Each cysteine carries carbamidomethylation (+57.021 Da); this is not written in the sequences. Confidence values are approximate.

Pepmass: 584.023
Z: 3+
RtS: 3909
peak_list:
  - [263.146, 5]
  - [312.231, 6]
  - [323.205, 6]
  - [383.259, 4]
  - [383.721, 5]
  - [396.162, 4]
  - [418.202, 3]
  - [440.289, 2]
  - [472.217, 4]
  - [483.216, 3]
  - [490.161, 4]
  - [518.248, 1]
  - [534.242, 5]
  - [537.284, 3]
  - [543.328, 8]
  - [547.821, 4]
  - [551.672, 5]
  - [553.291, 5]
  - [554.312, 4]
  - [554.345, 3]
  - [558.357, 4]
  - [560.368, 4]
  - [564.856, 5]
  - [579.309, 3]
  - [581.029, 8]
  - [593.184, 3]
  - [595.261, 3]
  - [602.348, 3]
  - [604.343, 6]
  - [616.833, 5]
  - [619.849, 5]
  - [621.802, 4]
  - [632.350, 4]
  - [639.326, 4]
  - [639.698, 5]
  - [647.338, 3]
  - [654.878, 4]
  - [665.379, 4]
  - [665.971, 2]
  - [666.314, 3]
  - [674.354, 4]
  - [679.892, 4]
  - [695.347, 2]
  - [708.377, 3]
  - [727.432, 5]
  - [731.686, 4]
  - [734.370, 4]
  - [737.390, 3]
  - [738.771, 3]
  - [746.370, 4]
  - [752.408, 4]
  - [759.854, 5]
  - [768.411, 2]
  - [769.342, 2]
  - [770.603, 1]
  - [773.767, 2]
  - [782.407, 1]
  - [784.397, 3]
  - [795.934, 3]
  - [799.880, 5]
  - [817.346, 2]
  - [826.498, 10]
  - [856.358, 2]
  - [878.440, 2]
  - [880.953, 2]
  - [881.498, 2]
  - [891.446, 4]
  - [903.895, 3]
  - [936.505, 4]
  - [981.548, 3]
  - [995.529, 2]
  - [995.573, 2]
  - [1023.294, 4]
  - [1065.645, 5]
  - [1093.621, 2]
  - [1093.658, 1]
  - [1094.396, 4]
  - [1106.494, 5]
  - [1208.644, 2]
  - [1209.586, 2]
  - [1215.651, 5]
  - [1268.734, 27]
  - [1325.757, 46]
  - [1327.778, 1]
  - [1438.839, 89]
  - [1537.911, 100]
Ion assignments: y_5 = 558.357; y_12 = 1268.734; y_13 = 1325.757; y_14 = 1438.839; y_15 = 1537.911; b_3 = 312.231; y_7-NH3 = 727.432; internal-VLNL = 440.289
Leading candidate: VIVIGPRPSSSVLNLAK [0.90]
Modified residues: none
Theoretical neutral mass: 1749.0513 Da
Explained intensity: 50%
Backbone bonds with an ion: 5 of 16
Protein: Alpha-glycosyltransferase-like protein Glycosyltransferase family 4 (Fjoh_0338, A5FN53)
Residues: 252-268
Order not fixed by the main ion series: V1-I2, P6-V12, L13-K17

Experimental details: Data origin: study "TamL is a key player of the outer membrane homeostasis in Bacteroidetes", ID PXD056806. This sample is of Flavobacterium johnsoniae origin. The study asks what the TamA-like lipoprotein TamL does in the Bacteroidota Flavobacterium johnsoniae, using an IPTG-controlled TamL depletion strain. Cells were grown with IPTG (TamL expressed) or without it (TamL depleted), and outer membrane fractions and outer membrane vesicles were compared by label-free proteomics, with lipidomics and pull-downs as further analyses. Recorded for this sample: medium: CYE medium. Protein digestion was performed with trypsin. The data come from timsTOF Pro.